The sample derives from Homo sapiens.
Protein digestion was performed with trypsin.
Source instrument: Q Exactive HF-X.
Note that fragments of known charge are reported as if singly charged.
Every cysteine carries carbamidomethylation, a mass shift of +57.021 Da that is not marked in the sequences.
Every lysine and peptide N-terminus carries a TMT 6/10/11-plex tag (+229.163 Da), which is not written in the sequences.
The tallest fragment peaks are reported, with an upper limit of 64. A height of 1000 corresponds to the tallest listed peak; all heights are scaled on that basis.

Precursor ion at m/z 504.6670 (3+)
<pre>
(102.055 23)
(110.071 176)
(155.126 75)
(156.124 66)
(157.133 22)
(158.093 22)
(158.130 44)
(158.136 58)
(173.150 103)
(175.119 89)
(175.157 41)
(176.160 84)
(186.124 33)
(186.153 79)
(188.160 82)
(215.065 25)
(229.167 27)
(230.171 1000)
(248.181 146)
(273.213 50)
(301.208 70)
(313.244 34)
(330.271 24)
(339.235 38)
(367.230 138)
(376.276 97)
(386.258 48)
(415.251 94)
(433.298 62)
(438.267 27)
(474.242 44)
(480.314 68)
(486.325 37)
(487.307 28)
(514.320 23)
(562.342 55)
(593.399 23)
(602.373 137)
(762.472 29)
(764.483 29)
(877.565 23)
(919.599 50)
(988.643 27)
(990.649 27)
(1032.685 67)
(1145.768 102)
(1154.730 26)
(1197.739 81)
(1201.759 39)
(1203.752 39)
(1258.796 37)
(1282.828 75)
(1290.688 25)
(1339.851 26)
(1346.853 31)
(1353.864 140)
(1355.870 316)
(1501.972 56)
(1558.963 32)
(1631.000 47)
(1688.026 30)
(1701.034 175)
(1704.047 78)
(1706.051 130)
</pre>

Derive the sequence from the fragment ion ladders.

Given a precursor m/z of 504.6670 and a charge of 3+, the neutral mass equals 1510.979 Da.

With water plus a proton (19.018) as the starting point, the y ladder from the C-terminus reads:
y1 376.276: +357.258 = K(+229.16)
y2 433.298: +57.022 = G
y3 562.342: +129.044 = E
y4 919.599: +357.257 = K(+229.16)
y5 1032.685: +113.086 = L/I
y6 1145.768: +113.083 = L/I
Going from the last y ion to the whole peptide (MH+): 366.22 = H with the terminal +229.16

Here is the b series, read from the N-terminus and starting from a proton (1.007):
b1 367.230: +366.223 = H with the terminal +229.16
b2 480.314: +113.084 = L/I
b3 593.399: +113.085 = L/I

Match: HLIKEGK, calculated mass 1510.980 Da. Caveat: nothing in these steps tells L from I.

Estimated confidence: firm
Fragment ions:
376.276	y(1)
433.298	y(2)
562.342	y(3)
919.599	y(4)
1032.685	y(5)
1145.768	y(6)
367.230	b(1)
480.314	b(2)
593.399	b(3)
339.235	a(1)
102.055	Imm-E
110.071	Imm-H
230.171	cleaved tag